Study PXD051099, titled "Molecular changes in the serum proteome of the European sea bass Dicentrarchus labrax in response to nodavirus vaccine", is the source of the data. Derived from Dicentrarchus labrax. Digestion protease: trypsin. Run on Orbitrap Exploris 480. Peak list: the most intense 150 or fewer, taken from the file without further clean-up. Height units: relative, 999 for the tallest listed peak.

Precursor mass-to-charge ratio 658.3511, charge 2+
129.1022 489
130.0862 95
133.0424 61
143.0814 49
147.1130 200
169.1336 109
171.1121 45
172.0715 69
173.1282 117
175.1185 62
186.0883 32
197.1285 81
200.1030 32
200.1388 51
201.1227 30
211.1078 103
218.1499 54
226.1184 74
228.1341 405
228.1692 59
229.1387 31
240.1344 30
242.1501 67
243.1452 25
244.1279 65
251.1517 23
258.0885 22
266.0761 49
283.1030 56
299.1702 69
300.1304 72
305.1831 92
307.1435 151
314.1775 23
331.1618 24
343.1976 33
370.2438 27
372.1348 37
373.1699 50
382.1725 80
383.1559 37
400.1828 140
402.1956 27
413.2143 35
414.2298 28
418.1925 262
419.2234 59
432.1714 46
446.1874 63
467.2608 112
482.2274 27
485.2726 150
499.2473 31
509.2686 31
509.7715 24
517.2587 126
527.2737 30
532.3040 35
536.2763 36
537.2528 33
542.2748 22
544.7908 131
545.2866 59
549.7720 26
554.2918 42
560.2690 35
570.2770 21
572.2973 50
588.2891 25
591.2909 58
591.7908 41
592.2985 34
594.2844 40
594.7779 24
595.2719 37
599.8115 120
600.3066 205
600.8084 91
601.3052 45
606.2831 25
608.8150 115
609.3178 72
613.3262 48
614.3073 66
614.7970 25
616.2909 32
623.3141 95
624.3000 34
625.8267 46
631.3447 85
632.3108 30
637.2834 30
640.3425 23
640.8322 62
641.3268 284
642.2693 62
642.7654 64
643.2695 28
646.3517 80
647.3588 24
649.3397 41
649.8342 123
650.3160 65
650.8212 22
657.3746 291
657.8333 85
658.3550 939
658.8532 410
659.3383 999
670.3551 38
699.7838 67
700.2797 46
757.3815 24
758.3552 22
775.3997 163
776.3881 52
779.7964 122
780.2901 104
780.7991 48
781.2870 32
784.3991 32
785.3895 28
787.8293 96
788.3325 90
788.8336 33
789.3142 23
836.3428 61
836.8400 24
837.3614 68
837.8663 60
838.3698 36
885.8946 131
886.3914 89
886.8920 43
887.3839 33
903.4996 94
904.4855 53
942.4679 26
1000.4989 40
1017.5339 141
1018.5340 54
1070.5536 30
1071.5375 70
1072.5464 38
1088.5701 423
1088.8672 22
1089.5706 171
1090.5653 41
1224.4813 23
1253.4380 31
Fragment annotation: 147.1130 y1 +K, 218.1499 y2 +A, 305.1831 y3 +S, 419.2234 y4 +N, 532.3040 y5 +L, 646.3517 y6 +N, 775.3997 y7 +E, 903.4996 y8 +K, 1017.5339 y9 +N, 509.2686 y9^2, 1088.5701 y10 +A, 544.7908 y10^2, 608.8150 y11^2 +Q, 228.1341 b2 +VQ, 299.1702 b3 +A, 413.2143 b4 +N, 670.3551 b6 +KE, 784.3991 b7 +N, 549.7720 b10^2 +LNS, 129.1022 y1-H2O, 130.0862 y1-NH3, 201.1227 y2-NH3, 402.1956 y4-NH3, 757.3815 y7-H2O, 758.3552 y7-NH3, 1000.4989 y9-NH3, 1070.5536 y10-H2O, 1071.5375 y10-NH3, 536.2763 y10-NH3^2, 599.8115 y11-H2O^2, 600.3066 y11-NH3^2, 211.1078 b2-NH3, 200.1388 a2, 649.3397 parent-H2O^2, 649.8342 parent-NH3^2, 658.3550 parent^2, 485.2726 internal KENL, 229.1387 b2 iso1, 509.7715 y9^2 iso1, 600.8084 y11-NH3^2 iso1, 601.3052 y11-NH3^2 iso2, 609.3178 y11^2 iso1, 647.3588 y6 iso1, 658.8532 parent^2 iso1, 1018.5340 y9 iso1, 1072.5464 y10-NH3 iso1, 1089.5706 y10 iso1, 1090.5653 y10 iso2
Proposed sequence: VQANKENLNSAK (0.99)
Mods: none | Formula: C54H94N18O20 | Calculated mass: 1314.6892 Da | Explained intensity: 45% | Bonds covered: 11 of 11 | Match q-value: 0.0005 | Protein: Inter-alpha-trypsin inhibitor heavy chain 3b, tandem duplicate 1 (LOC127372346, A0A8P4KPX1) | Location: 321-332 | Organism: Dicentrarchus labrax | Measured neutral mass: 1314.688 Da | Residues the ladder does not order: none